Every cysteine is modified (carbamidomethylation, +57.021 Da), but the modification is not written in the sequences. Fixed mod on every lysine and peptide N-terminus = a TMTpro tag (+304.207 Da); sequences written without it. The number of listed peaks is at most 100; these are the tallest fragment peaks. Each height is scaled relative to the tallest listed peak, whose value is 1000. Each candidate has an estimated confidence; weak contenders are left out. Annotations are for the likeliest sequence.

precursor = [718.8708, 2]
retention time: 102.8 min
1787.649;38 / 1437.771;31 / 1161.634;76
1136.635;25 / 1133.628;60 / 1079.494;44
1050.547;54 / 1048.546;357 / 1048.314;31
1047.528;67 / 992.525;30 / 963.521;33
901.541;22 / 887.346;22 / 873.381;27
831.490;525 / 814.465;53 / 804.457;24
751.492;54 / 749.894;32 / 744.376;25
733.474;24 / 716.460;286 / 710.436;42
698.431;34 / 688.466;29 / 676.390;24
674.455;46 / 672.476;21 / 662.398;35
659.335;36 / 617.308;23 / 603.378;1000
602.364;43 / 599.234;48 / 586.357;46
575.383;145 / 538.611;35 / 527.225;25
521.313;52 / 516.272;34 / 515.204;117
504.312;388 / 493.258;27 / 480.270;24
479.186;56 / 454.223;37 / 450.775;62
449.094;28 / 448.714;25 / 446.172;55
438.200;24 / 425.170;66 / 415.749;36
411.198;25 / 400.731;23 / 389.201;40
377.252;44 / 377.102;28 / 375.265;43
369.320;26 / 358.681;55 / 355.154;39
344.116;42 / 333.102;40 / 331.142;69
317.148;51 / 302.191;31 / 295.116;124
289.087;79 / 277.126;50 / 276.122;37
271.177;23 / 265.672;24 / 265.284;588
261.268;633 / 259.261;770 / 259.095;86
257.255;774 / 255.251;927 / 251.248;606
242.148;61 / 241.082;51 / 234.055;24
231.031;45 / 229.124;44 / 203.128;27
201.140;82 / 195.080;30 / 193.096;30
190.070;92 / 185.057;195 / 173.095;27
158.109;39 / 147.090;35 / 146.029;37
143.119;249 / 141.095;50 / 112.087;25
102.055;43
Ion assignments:
276.122 → y2
389.201 → y3
504.312 → b2
603.378 → b3
716.460 → b4
831.490 → b5
1048.546 → b7
1161.634 → b8
259.095 → y2-NH3
586.357 → b3-NH3
814.465 → b5-NH3
575.383 → a3
688.466 → a4
1133.628 → a8
331.142 → int(CGL)
446.172 → int(LDCG)
102.055 → E immonium
Candidates, best first: {"AQVLDCGLQE": "98%"}
Modified residues: only the fixed ones
Formula: C54[13C]7H102N14[15N]2O21S
Calculated monoisotopic mass: 1435.7302 Da
Intensity explained: 30%
Backbone bonds with an ion: 6 of 9
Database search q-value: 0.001
Precursor neutral mass: 1435.727 Da
Termini: one end was not made by the enzyme

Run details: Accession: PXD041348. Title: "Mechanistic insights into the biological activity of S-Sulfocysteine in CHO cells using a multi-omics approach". The sample analysed here came from Cricetulus griseus. Proteins were digested with trypsin. MS/MS acquired on timsTOF Pro.